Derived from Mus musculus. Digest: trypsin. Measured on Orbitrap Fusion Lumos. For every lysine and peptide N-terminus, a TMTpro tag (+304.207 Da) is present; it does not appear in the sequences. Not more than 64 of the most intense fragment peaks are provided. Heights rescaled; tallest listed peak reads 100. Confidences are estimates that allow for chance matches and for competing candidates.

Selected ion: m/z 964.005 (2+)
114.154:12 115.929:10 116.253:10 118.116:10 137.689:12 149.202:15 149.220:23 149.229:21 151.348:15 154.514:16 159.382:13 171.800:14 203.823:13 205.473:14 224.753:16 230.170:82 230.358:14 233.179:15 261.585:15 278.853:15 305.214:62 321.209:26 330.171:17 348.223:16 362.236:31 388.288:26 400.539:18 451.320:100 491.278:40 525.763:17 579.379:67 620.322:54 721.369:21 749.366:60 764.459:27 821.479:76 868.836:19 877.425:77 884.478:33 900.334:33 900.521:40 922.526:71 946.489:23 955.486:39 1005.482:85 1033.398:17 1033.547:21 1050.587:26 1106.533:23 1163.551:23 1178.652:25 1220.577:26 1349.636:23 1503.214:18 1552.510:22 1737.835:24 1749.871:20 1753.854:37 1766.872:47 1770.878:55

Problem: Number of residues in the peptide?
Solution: 12 residues long.

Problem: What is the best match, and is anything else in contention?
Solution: GEEEQQTGGQQK (99%)

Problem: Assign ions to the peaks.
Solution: 305.214 -> whole tag; 362.236 -> b1+; 451.320 -> y1+; 491.278 -> b2+; 579.379 -> y2+; 620.322 -> b3+; 721.369 -> a4+; 749.366 -> b4+; 764.459 -> y4+; 821.479 -> y5+; 877.425 -> b5+; 922.526 -> y6+; 955.486 -> p-NH3++; 1005.482 -> b6+; 1050.587 -> y7+; 1106.533 -> b7+; 1163.551 -> b8+; 1178.652 -> y8+; 1220.577 -> b9+